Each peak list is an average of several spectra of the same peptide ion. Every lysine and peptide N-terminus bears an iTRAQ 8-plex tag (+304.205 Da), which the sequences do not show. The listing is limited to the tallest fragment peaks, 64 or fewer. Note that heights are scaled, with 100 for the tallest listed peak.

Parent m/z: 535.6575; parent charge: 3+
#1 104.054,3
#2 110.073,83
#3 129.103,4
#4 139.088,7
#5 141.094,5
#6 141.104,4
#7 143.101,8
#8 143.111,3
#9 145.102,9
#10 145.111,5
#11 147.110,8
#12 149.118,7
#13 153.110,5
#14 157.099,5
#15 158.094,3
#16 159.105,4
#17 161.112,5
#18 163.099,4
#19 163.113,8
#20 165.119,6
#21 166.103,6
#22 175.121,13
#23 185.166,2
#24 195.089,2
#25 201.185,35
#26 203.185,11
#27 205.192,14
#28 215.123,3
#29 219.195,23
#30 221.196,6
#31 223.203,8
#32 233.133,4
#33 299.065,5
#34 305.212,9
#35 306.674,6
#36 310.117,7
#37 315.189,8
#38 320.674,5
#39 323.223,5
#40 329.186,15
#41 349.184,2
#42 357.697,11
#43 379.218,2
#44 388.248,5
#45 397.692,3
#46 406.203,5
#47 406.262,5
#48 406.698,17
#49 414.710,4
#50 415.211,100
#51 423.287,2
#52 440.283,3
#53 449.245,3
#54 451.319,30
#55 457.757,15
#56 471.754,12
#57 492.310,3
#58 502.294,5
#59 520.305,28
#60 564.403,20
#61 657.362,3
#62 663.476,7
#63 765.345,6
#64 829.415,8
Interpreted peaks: y1 +K at 451.319, y2 +I at 564.403, y3 +V at 663.476, b1 +T at 406.262, b2 +N at 520.305, b3 +H at 657.362, b3^2 at 329.186, b4^2 +G at 357.697, b5 +D at 829.415, b5^2 at 415.211, b6^2 +I at 471.754, b2-H2O at 502.294, b3-NH3^2 at 320.674, b4-NH3^2 at 349.184, b5-H2O^2 at 406.203, b5-NH3^2 at 406.698, a2 at 492.310, internal-HG at 195.089, internal-HGD at 310.117, imm. H at 110.073, cleaved tag at 305.212
Peptide: TNHGDIVIK
How sure: 99%
Modifications: only the fixed ones
Elemental formula: C57[13C]14H121N19[15N]2O20
Protein match: Peptidyl-prolyl cis-trans isomerase B (ppiB, P23869)
Position in protein: 6-14
Species: Escherichia coli
Residues the ladder does not order: none

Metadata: Organism(s): Escherichia coli. Spectra were acquired by HCD fragmentation.